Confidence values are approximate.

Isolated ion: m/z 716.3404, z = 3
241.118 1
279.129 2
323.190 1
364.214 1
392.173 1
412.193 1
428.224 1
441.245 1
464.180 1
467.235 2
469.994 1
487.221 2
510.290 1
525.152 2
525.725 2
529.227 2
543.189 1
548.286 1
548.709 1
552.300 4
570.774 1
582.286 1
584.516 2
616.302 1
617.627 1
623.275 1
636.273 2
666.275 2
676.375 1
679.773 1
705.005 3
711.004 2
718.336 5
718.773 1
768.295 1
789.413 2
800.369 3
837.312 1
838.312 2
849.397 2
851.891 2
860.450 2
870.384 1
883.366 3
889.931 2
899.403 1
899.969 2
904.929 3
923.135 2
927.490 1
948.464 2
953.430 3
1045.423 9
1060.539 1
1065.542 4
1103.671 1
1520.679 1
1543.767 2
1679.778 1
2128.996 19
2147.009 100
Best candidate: EIGQLGFFDPESIKPEFR with a calcium ion in place of two protons (+37.947 Da); the site is not settled (possible)
Assignments: 548.286 = y4; 676.375 = y5; 636.273 = b6; 1045.423 = b9; 800.369 = b14++; 1679.778 = b15-NH3; 2147.009 = precursor

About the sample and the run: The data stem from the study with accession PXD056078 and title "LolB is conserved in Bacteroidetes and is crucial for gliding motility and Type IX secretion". Organism: Flavobacterium johnsoniae. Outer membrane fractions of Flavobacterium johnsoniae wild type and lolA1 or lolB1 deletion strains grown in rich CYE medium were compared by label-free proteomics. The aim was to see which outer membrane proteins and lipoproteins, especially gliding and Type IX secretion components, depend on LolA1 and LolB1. The digest was prepared with trypsin. Instrument = timsTOF Pro.